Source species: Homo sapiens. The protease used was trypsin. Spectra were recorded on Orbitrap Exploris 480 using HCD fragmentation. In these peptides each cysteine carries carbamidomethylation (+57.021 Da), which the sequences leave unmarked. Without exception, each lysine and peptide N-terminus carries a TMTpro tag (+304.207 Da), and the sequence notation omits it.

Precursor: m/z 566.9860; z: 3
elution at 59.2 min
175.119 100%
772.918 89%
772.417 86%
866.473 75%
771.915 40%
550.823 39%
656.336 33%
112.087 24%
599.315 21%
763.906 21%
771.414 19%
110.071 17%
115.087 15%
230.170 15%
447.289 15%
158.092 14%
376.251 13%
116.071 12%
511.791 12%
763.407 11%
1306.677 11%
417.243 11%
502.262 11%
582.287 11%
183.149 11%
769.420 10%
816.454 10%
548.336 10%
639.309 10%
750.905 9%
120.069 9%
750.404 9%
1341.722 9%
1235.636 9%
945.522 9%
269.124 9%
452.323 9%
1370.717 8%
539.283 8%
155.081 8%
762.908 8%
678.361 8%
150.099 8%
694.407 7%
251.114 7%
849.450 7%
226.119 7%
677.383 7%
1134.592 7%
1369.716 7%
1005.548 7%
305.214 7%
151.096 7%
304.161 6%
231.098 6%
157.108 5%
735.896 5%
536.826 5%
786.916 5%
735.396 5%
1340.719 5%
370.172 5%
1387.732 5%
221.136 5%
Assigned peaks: y1 at 175.12 | y2 at 304.16 | y4 at 502.26 | y5 at 599.32 | y6 at 656.34 | y7 at 769.42 | y8 at 866.47 | y9²⁺ at 511.79 | b1 at 376.25 | b2 at 447.29 | b3 at 548.34 | b4 at 677.38 | b5²⁺ at 417.24 | b8²⁺ at 550.82 | y1-H2O at 157.11 | y1-NH3 at 158.09 | y5-NH3 at 582.29 | y6-NH3 at 639.31 | y8-NH3 at 849.45 | y9-NH3 at 1005.55 | y10-NH3 at 1134.59 | y11-NH3 at 1235.64 | y12-NH3 at 1306.68 | b5-NH3 at 816.45 | internal GP at 155.08 | internal TE at 231.10 | Imm-R-NH3 at 112.09 | whole tag at 305.21
Rank 1: AATERPLGPPTER
Conf.: near certain, 99%
Runners-up: n/a
Elemental formula: C67[13C]7H124N20[15N]2O23 | Calculated monoisotopic mass: 1697.9385 Da | Error: -1.4 ppm | Intensity explained: 49% | Observed mass: 1697.936 Da | Order taken from the database: P10-T11